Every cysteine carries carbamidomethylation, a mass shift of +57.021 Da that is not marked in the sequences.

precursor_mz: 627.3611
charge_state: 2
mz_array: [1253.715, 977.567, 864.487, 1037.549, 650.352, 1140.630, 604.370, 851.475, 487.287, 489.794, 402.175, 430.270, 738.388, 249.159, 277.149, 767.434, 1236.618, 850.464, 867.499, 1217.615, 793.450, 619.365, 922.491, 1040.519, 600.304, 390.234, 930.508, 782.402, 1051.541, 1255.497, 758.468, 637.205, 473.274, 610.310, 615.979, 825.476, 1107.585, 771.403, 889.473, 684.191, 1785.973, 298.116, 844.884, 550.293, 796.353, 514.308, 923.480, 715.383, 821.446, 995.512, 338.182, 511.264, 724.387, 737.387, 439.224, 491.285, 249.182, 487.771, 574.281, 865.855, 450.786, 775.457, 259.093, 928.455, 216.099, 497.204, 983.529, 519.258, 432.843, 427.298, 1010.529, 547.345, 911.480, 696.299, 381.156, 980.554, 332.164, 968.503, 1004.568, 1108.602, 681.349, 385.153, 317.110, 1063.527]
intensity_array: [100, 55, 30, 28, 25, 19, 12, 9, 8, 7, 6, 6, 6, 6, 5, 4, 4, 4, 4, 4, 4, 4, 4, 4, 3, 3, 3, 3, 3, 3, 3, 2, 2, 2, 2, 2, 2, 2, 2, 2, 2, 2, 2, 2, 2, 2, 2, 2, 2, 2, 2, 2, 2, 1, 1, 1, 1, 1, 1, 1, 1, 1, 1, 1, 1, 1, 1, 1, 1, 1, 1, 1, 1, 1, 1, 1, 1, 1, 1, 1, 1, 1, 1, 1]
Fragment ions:
430.27	y_4
487.29	y_5
650.35	y_6
864.49	y_7
977.57	y_8
1140.63	y_9
390.23	b_3
604.37	b_4
767.43	b_5
911.48	b_7
249.16	a_2
1253.72	p
491.29	internal YLK(+86.04)
Putative IDs:
1. IYLK(+86.04)YGSPVK: 90%
Mods: hydroxyisobutyrylation on K4; Molecular formula: C61H96N12O16; Calculated monoisotopic mass: 1252.7067 Da; Explained intensity: 59%; Backbone bonds with an ion: 7 of 9; Source protein: DENN domain-containing protein 10 (Dennd10, Q9D8N2); Protein positions: 112-121; Measured neutral mass: 1252.708 Da

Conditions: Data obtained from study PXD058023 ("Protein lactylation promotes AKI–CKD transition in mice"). The sample was prepared from Mus musculus. Experimental condition: material: kidney. Enzymatic digestion was performed using trypsin. Note that the instrument was timsTOF Pro. Processing: isotope clusters collapsed and converted to charge 1; other peaks left as measured.